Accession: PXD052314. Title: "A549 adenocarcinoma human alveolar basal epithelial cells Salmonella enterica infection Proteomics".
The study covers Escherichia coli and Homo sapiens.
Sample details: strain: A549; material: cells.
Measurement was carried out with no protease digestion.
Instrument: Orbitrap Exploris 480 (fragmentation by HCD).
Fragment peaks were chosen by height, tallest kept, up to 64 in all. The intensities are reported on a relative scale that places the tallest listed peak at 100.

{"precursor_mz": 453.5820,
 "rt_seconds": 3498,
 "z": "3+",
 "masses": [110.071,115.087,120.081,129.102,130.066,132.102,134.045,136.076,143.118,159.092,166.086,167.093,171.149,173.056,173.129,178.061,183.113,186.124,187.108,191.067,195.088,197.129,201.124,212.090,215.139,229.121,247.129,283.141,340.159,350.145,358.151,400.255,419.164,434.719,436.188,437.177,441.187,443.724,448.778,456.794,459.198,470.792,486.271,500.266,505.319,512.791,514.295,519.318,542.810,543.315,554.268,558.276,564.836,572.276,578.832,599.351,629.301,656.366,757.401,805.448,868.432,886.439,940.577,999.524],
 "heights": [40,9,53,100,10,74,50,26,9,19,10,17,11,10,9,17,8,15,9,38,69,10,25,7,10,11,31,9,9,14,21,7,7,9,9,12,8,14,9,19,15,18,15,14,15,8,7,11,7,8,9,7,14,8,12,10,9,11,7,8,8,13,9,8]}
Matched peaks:
ion	m/z
y1	132.102
b2	195.088
imm(H)	110.071
y2	247.129
imm(Y)	136.076
b3	358.151
a2	167.093
b4	459.198
b8++	443.724
b9++	500.266
b8	886.439
y2-H2O	229.121
b6	629.301
b8-H2O++	434.719
b5-H2O	554.268
b8-H2O	868.432
b4-H2O	441.187
b9	999.524
b5	572.276
b7	757.401
internal TIGK	400.255
Shortlist:
- GHYTIGKEIIDL, 0.99
Modified residues: none; Mass error: +0.0 ppm; Intensity explained: 38%; Bond coverage: 10 of 11; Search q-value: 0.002; Neutral mass: 1357.724 Da